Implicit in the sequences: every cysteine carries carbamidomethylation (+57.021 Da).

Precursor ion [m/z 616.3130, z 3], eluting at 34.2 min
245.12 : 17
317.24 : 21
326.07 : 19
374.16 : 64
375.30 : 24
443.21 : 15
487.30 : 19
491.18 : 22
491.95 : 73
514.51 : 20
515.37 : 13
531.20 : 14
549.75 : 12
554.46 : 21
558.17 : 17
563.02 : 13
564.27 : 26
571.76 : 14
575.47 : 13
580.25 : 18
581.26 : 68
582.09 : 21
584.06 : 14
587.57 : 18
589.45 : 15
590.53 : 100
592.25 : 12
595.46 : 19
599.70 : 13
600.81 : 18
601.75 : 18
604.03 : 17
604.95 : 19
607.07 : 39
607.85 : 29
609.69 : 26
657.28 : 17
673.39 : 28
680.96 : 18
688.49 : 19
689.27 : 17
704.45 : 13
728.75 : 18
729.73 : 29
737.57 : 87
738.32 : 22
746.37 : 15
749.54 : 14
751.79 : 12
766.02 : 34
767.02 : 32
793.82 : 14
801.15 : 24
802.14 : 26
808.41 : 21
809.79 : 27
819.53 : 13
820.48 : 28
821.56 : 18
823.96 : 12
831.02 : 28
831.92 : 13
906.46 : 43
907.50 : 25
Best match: SVQGADPSSVVFDAIGAAR (firm, 99%)
Mods: none
Formula: C79H127N23O28
Error: -2.7 ppm
Source protein: Signal recognition particle receptor FtsY (ftsY, A0AAC9W3V3)
Organism: Eubacterium limosum
Precursor neutral mass: 1845.917 Da
Fragment ions: b15 2+ (737.57) | y4 (374.16) | b16 2+ (766.02) | y7 (673.39) | y17 2+ (831.02) | y8 (820.48) | y3 (317.24) | b11 2+ (514.51) | y5 (487.30) | b14 2+ (680.96) | y8 iso1 (821.56) | b6 or y6 (558.17) | b5 (443.21)

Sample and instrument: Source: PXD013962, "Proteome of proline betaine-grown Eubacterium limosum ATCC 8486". The analysed material came from Eubacterium limosum. Experimental condition: strain: ATCC 8486; material: cells; medium: defined medium with 50 mM proline betaine; treatment: growth substrate proline betaine. The sample was digested using trypsin. Acquisition instrument: Orbitrap Fusion. Fragment masses are of low resolution, good to about 0.5 m/z.